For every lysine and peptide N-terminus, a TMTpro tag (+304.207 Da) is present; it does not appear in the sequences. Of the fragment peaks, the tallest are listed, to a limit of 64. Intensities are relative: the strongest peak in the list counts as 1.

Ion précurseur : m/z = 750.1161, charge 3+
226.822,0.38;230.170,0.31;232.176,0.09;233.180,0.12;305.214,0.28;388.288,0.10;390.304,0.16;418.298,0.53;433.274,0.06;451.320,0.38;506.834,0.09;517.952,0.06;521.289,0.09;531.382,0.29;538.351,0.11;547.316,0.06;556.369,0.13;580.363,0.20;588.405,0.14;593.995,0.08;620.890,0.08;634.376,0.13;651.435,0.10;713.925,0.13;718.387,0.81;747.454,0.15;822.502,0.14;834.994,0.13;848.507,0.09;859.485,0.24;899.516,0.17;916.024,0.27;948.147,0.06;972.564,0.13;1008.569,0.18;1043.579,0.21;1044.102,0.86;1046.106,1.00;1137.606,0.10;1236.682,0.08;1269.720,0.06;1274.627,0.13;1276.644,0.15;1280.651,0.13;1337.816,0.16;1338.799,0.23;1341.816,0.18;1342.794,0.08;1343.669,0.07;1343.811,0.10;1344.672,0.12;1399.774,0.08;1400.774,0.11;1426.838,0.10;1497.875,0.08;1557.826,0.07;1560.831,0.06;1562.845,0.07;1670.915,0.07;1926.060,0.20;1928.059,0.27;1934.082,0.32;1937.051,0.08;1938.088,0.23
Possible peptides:
1) LLGYAGEEVKEK (99%)
Monoisotopic mass: 2247.3296 Da; Bonds covered: 10 of 11; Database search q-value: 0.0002; Protein: histidine kinase (Bd3126, Q6MIM8); Protein's organism: Bdellovibrio bacteriovorus; Observed mass: 2247.326 Da; Order taken from the database: G6-E7
Fragment ions: 305.214 is tag ion, 390.304 is a1, 418.298 is b1, 451.320 is y1, 506.834 is y3²⁺, 531.382 is b2, 556.369 is y4²⁺, 580.363 is y2, 588.405 is b3, 620.890 is y5²⁺, 713.925 is y7²⁺, 822.502 is b5, 834.994 is b10²⁺, 859.485 is y10²⁺, 899.516 is b11²⁺, 916.024 is y11²⁺, 1008.569 is b7, 1137.606 is b8, 1236.682 is b9, 1426.838 is y7, 1497.875 is y8
Apparently also in the isolation window: SELITLSK/2 at m/z 749.97, with 521.289 is b2, 538.351 is y2, 634.376 is b3, 651.435 is y3, 747.454 is b4, 848.507 is b5

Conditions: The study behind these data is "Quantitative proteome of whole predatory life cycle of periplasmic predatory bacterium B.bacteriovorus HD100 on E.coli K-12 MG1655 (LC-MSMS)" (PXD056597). Derived from Bdellovibrio bacteriovorus HD100. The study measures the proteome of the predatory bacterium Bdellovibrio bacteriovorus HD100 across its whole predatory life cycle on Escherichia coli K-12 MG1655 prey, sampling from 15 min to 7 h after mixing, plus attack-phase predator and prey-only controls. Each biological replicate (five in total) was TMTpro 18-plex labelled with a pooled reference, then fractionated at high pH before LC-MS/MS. Sample conditions: strain: HD100 and K-12 MG1655; material: cell pellet; genotype: wild type; medium: Ca/HEPES buffer. The peptides result from digestion with trypsin. The instrument was Orbitrap Fusion Lumos.